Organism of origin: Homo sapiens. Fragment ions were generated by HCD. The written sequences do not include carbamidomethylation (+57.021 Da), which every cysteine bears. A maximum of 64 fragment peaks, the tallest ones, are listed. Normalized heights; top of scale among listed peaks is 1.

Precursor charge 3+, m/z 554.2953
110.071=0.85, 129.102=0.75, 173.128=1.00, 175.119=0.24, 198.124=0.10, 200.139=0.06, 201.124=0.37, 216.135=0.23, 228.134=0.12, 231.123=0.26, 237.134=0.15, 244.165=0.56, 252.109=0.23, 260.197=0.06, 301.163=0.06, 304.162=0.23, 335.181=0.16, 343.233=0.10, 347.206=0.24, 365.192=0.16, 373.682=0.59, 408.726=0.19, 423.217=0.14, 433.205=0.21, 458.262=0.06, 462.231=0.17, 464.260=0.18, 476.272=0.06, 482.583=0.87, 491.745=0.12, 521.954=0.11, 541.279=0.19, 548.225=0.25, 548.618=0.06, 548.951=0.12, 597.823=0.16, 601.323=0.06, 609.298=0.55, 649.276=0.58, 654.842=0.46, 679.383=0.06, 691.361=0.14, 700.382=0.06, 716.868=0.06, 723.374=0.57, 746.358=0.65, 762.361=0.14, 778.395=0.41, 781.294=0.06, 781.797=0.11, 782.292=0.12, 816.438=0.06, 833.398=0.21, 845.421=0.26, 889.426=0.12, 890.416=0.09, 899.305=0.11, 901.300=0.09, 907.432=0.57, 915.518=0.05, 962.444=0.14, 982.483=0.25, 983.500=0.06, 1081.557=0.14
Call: SKHNIVHVHFDATR
Estimated confidence: 99%
Molecular formula: C73H113N25O20; Protein's organism: Homo sapiens; Precursor neutral mass: 1659.864 Da; Stretches of unproven order: S1-K2, A12-T13
Fragment annotation: [(175.119, "y1"), (347.206, "y3"), (462.231, "y4"), (609.298, "y5"), (746.358, "y6"), (373.682, "y6++"), (845.421, "y7"), (423.217, "y7++"), (982.483, "y8"), (491.745, "y8++"), (1081.557, "y9"), (541.279, "y9++"), (597.823, "y10++"), (654.842, "y11++"), (723.374, "y12++"), (482.583, "y12+++"), (216.135, "b2"), (679.383, "b6"), (816.438, "b7"), (408.726, "b7++"), (915.518, "b8"), (458.262, "b8++"), (198.124, "b2-H2O"), (335.181, "b3-H2O"), (548.618, "parent-NH3+++"), (200.139, "NI-CO internal"), (228.134, "NI internal"), (237.134, "VH internal"), (252.109, "HN internal"), (365.192, "HNI internal"), (464.260, "HNIV internal"), (110.071, "imm(H)"), (548.951, "parent-NH3+++ 13C")]